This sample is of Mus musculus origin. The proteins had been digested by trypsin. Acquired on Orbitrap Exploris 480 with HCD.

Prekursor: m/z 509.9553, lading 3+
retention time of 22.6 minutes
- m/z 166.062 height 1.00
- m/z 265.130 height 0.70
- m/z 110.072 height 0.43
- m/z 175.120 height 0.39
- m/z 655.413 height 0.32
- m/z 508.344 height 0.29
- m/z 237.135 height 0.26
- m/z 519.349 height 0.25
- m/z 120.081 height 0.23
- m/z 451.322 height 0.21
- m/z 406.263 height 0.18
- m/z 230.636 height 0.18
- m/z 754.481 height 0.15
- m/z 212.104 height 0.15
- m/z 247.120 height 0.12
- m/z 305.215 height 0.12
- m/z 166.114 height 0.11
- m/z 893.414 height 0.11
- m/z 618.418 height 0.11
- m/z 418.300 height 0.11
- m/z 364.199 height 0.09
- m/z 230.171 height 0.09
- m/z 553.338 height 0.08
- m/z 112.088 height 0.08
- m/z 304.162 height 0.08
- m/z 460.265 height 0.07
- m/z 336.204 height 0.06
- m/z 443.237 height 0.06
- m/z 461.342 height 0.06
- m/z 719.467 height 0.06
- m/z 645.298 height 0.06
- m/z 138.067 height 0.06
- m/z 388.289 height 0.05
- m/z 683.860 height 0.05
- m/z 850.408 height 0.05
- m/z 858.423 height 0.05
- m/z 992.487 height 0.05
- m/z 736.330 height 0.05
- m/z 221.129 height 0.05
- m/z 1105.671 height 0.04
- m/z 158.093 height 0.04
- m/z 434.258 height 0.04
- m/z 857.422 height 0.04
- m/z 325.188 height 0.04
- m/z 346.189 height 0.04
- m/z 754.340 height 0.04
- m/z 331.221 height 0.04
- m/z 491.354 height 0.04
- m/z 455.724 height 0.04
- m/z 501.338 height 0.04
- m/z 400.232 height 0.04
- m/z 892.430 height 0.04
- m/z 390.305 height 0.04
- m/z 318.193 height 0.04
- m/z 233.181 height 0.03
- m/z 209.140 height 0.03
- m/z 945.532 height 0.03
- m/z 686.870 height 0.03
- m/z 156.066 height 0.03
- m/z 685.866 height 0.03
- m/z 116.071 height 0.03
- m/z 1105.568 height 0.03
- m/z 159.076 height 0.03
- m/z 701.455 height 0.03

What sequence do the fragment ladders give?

The precursor ion at m/z 509.9553 carries charge 3+, so its neutral mass is 1526.844 Da.

Starting from water plus a proton (19.018), the y series reads from the C-terminus:
y1 175.120: +156.102 = R
y2 331.221: +156.101 = R
y3 460.265: +129.044 = E
Delta mass, final y ion to intact peptide (MH+): 1067.59 = an unassigned stretch

For the b series, read from the N-terminus and start from a proton (1.007):
b1 406.263: +405.256 = T with the terminal +304.21
b2 519.349: +113.086 = L/I
b3 618.418: +99.069 = V
b4 719.467: +101.049 = T

b 719.467 plus y 460.265 differs from the neutral mass plus two protons by 349.13 = possibly W + Y (order not shown)

These singly charged ions give only part of the sequence: [TMTpro]-TLVT[349.13]ERR. Each L may be isoleucine.

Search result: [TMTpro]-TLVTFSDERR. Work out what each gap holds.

FSD weighs 349.127, for the gap of 349.13.
The peptide's calculated mass is 1526.838 Da.

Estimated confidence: 0.99
Labelled peaks: [(112.088, "imm. R-NH3"), (120.081, "imm. F"), (158.093, "y1-NH3"), (166.114, "y2++"), (175.120, "y1"), (230.636, "y3++"), (305.215, "tag ion"), (331.221, "y2"), (406.263, "b1"), (443.237, "y3-NH3"), (455.724, "y7++"), (460.265, "y3"), (491.354, "a2"), (501.338, "b2-H2O"), (519.349, "b2"), (618.418, "b3"), (645.298, "y5-NH3"), (701.455, "b4-H2O"), (719.467, "b4"), (892.430, "y7-H2O"), (893.414, "y7-NH3"), (992.487, "y8-NH3"), (1105.568, "y9-NH3")]